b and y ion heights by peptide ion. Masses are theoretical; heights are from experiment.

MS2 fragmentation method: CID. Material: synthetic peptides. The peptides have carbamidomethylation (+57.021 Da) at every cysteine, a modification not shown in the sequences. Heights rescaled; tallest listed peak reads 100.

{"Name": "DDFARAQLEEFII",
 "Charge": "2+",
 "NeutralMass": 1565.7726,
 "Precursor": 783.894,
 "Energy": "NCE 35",
 "mz": [231.061,245.186,338.656,378.130,392.254,402.685,449.167,459.227,521.297,523.749,559.814,588.270,595.332,605.268,650.340,661.804,668.867,676.305,718.346,726.380,763.424,804.363,891.482,917.448,962.519,1046.490,1118.620,1175.533,1189.658,1322.601,1336.726,1435.685],
 "height": [1,2,1,1,2,1,1,1,4,1,1,11,15,4,4,72,3,2,100,2,3,7,1,10,1,10,1,13,1,21,1,1],
 "annotation": ["b2","y2","b6++","b3","y3","b7++","b4","b8++","y4","b9++","y9++","b10++","y10++","b5","y5","b11++","y11++","b6","b12++","y12++","y6","b7","y7","b8","y8","b9","y9","b10","y10","b11","y11","b12"]}

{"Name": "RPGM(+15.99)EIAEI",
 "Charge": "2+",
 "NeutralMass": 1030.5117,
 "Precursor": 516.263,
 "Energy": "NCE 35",
 "mz": [254.161,261.145,294.134,311.183,332.182,350.676,386.195,445.266,450.716,458.218,574.308,587.261,700.345,721.344,771.382,778.365,875.418,900.424],
 "height": [5,4,1,1,4,1,5,1,100,2,1,2,16,1,25,2,1,31],
 "annotation": ["b2","y2","b5++","b3","y3","b6++","b7++","y4","b8++","b4","y5","b5","b6","y6","b7","y7","y8","b8"]}

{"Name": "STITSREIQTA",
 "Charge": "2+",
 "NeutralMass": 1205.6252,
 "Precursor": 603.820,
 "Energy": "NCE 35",
 "mz": [189.087,191.103,302.171,319.161,359.198,388.201,403.219,432.245,453.238,490.251,508.772,509.780,559.296,561.288,646.352,717.389,775.394,804.421,888.479,905.469,1016.537,1018.553,1117.585,1119.600],
 "height": [1,8,6,8,5,3,4,3,5,10,12,14,100,13,5,4,6,11,33,9,35,5,1,1],
 "annotation": ["b2","y2","b3","y3","y6++","b7++","b4","y4","y8++","b5","b9++","y9++","b10++","y5","b6","y6","b7","y7","b8","y8","b9","y9","b10","y10"]}

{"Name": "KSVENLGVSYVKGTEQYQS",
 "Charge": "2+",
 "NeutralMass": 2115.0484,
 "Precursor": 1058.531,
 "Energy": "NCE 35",
 "mz": [315.203,397.172,444.245,520.256,525.230,539.282,558.288,645.304,654.273,671.372,681.375,723.349,728.394,755.321,796.420,812.342,827.462,860.449,901.434,914.494,940.437,941.981,950.968,994.484,1006.010,1039.505,1077.557,1176.626,1202.569,1289.601,1304.721,1361.742,1388.669,1445.691,1462.790,1558.775,1591.833,1672.818,1719.891,1801.860,1882.954,1900.929,1987.961],
 "height": [1,5,5,1,8,1,3,1,14,19,4,2,9,3,6,10,54,14,1,18,59,44,15,7,100,30,14,59,20,69,39,4,11,48,11,9,18,11,7,3,3,2,2],
 "annotation": ["b3","y3","b4","y9++","y4","b10++","b5","y11++","y5","b6","b13++","y13++","b7","y6","b15++","y7","b8","b16++","y16++","b9","y8","b17++","y17++","y18++","b18++","y9","b10","b11","y10","y11","b12","b13","y12","y13","b14","y14","b15","y15","b16","y16","b17","y17","y18"]}

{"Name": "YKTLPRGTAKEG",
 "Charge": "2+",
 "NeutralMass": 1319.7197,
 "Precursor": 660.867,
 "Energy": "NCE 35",
 "mz": [205.082,292.166,333.177,393.213,404.214,408.222,408.740,464.764,494.782,506.297,515.288,558.830,562.283,579.336,603.350,623.351,718.384,759.451,815.437,816.473,917.520,928.521,988.557,1029.569,1116.652],
 "height": [1,40,5,9,2,2,1,1,3,19,11,63,4,14,1,100,3,5,81,22,3,32,13,96,10],
 "annotation": ["y2","b2","y3","b3","y4","y8++","b7++","y9++","b9++","b4","y10++","b10++","y6","y11++","b5","b11++","y7","b6","y8","b7","b8","y9","b9","y10","b10"]}

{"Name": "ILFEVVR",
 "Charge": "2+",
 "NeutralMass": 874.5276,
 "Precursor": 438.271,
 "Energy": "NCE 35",
 "mz": [175.119,227.175,274.187,325.187,373.256,374.244,381.729,502.298,503.286,602.355,649.367,701.423,762.451],
 "height": [1,29,3,6,4,4,1,8,4,2,100,2,4],
 "annotation": ["y1","b2","y2","y5++","y3","b3","y6++","y4","b4","b5","y5","b6","y6"]}

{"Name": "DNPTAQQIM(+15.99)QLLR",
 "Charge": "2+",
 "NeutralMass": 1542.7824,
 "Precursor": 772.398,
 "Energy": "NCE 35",
 "mz": [230.077,288.203,327.130,395.236,401.287,428.178,459.266,499.215,523.295,529.346,558.813,609.337,627.273,657.864,676.381,714.885,755.332,789.465,868.416,917.524,1015.451,1045.582,1116.619,1143.510,1217.667,1256.594,1314.720,1369.678],
 "height": [1,5,1,1,3,2,1,2,1,7,1,2,3,100,15,5,8,9,7,13,5,20,7,3,2,6,1,8],
 "annotation": ["b2","y2","b3","y6++","y3","b4","y7++","b5","y8++","y4","y9++","y10++","b6","y11++","y5","y12++","b7","y6","b8","y7","b9","y8","y9","b10","y10","b11","y11","b12"]}